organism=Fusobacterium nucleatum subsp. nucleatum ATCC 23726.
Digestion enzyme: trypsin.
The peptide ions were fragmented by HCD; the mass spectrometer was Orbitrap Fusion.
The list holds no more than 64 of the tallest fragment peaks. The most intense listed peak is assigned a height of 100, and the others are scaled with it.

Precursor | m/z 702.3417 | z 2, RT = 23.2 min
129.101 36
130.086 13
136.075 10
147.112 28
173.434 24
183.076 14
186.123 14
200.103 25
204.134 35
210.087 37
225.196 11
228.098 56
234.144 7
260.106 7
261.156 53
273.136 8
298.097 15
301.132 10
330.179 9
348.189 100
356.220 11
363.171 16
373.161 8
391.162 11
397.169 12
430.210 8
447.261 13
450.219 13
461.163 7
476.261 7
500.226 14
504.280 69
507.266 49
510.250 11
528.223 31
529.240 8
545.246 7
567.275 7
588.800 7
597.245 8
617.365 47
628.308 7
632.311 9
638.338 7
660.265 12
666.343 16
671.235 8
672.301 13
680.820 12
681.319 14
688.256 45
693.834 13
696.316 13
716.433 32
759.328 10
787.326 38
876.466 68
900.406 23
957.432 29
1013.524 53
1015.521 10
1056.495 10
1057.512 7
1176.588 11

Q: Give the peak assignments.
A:
147.112 y1
204.134 y2
261.156 y3
348.189 y4
447.261 y5
504.280 y6
617.365 y7
716.433 y8
876.466 y9
1013.524 y10
507.266 y10++
1176.588 y11
588.800 y11++
632.311 y12++
228.098 b2
391.162 b3
528.223 b4
688.256 b5
787.326 b6
900.406 b7
957.432 b8
1056.495 b9
129.101 y1-H2O
130.086 y1-NH3
186.123 y2-H2O
330.179 y4-H2O
210.087 b2-H2O
671.235 b5-NH3
200.103 a2
363.171 a3
500.226 a4
759.328 a6
693.834 parent-NH3++
260.106 internal-C(+57.02)V
273.136 internal-YH-CO
298.097 internal-HC(+57.02)
301.132 internal-YH
397.169 internal-HC(+57.02)V
430.210 internal-C(+57.02)VIG
461.163 internal-YHC(+57.02)
510.250 internal-HC(+57.02)VI
136.075 Y immonium

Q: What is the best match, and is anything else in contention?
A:
  (+26.02)-NSYHC(+57.02)VIGVSGGK | 0.90

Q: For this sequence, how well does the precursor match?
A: The theoretical m/z is 702.3404, which gives an error of +1.8 ppm.

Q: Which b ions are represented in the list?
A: b2, b3, b4, b5, b6, b7, b8 and b9.

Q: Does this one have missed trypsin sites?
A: Count: 0.